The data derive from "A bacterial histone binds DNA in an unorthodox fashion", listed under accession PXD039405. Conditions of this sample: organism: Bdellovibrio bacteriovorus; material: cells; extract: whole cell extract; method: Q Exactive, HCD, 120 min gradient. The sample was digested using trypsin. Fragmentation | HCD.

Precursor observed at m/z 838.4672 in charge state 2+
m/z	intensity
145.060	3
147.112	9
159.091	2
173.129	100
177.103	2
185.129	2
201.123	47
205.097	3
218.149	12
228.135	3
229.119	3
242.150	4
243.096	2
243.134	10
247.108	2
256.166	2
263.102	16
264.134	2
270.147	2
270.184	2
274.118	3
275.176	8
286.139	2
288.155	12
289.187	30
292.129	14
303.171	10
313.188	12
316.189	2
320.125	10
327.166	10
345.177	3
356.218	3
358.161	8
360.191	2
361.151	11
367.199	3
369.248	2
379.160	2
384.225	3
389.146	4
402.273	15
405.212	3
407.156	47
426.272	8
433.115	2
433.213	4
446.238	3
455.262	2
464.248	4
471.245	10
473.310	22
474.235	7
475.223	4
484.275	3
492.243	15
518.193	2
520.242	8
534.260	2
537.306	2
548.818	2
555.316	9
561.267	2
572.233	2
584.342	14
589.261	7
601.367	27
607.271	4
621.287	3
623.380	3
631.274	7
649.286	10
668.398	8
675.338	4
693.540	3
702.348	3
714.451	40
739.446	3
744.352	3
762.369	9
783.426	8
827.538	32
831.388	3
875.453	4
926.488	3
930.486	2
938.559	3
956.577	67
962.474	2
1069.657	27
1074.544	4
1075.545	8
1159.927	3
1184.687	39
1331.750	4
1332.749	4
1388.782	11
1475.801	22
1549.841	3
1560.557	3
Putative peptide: SISGFDIEIIQAIAAK
Match confidence: 0.99
PTMs: none | Backbone bonds with an ion: 14 of 15 | From protein: Glutamine transport system substrate-binding protein (glnH, Q6MPM3) | Residues the ladder does not order: S1-I2
Fragment matches:
145.06  internal-SG
147.11  y1
173.13  a2
177.10  internal-GF-CO
185.13  internal-AI
201.12  b2
205.10  internal-GF
218.15  y2
229.12  internal-DI
242.15  internal-IQ
243.13  internal-IE
256.17  internal-AIA
263.10  internal-FD
270.15  b3-H2O
274.12  internal-SGF-H2O
288.16  b3
289.19  y3
292.13  internal-SGF
313.19  internal-IQA
320.13  internal-GFD
327.17  b4-H2O
345.18  b4
356.22  internal-IEI
358.16  internal-DIE
384.23  internal-QAIA
402.27  y4
405.21  internal-ISGF
407.16  internal-SGFD
426.27  internal-IIQA
464.25  a5
471.25  internal-DIEI
473.31  y5
474.24  b5-H2O
484.28  internal-EIIQ
492.24  b5
584.34  y6-NH3
589.26  b6-H2O
601.37  y6
607.27  b6
702.35  b7-H2O
714.45  y7
827.54  y8
831.39  b8-H2O
938.56  y9-H2O
956.58  y9
962.47  b9
1069.66  y10
1184.69  y11
1331.75  y12
1332.75  y12 isotope
1388.78  y13
1475.80  y14